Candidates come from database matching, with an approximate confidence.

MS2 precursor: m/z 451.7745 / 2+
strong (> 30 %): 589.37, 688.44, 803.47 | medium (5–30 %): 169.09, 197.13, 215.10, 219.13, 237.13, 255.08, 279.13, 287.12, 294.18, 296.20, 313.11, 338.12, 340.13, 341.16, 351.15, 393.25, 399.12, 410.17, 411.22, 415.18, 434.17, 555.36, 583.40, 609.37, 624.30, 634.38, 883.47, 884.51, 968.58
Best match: VDVPVVFK 0.99
Elemental formula: C44H71N9O11 | Calculated monoisotopic mass: 901.5273 Da | Bond coverage: 5 of 7 | Measured neutral mass: 901.534 Da | Residues the ladder does not order: P4-V5, F7-K8
Annotation:
| m/z | ion |
|---|---|
| 294.18 | y2 |
| 393.25 | y3 |
| 589.37 | y5 |
| 688.44 | y6 |
| 803.47 | y7 |
| 215.10 | b2 |
| 609.37 | b6 |
| 197.13 | int(VP) |

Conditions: Sample species: Arabidopsis thaliana. Protease: trypsin. What were the spectra measured on? TripleTOF 5600.